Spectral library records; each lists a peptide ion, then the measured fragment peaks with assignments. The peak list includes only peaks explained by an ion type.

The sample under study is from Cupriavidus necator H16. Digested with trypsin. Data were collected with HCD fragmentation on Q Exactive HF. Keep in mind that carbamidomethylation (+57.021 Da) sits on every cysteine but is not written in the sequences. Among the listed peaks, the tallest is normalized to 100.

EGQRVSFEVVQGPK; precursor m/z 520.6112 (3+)
> 120.081=100 = imm. F
> 528.314=69 = y5
> 627.383=68 = y6
> 639.320=47 = b6-H2O
> 756.426=44 = y7
> 301.187=44 = y3
> 453.221=42 = b4-H2O
> 915.432=31 = b8-H2O
> 786.390=30 = b7-H2O
> 429.246=29 = y4
> 320.164=24 = b6-H2O²⁺
> 903.494=20 = y8
> 412.218=20 = y4-NH3
> 552.289=20 = b5-H2O
> 129.102=19 = y1-H2O
> 147.113=18 = y1
> 738.415=17 = y7-H2O
> 933.446=17 = b8
> 657.331=16 = b6
> 244.166=14 = y2
> 227.114=13 = b4-H2O²⁺
> 130.086=13 = y1-NH3
> 277.118=11 = internal FE
> 804.400=10 = b7
> 411.235=10 = y4-H2O
> 715.892=10 = y13²⁺
> 297.119=8 = b3-H2O
> 228.134=8 = internal VQ
Estimated confidence: 99%